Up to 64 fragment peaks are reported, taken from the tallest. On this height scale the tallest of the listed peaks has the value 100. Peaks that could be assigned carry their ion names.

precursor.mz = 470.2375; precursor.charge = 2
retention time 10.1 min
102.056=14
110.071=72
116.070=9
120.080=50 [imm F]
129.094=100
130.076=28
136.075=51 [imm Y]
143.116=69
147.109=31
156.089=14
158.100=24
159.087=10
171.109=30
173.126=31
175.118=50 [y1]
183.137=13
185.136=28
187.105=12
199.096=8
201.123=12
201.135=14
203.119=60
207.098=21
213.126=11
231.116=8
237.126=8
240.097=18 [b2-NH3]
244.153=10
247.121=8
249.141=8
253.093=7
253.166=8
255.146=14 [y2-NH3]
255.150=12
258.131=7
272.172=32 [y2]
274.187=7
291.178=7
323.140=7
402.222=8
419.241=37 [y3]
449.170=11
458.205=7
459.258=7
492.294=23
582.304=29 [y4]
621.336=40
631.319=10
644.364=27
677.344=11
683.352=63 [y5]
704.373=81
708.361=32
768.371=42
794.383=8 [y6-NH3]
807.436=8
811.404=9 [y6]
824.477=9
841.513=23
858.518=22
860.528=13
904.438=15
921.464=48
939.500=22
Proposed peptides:
  QQTYFPR: 0.99
PTMs: none | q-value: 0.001 | Residues whose order the peaks leave open: none

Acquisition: Protease for the digest: trypsin.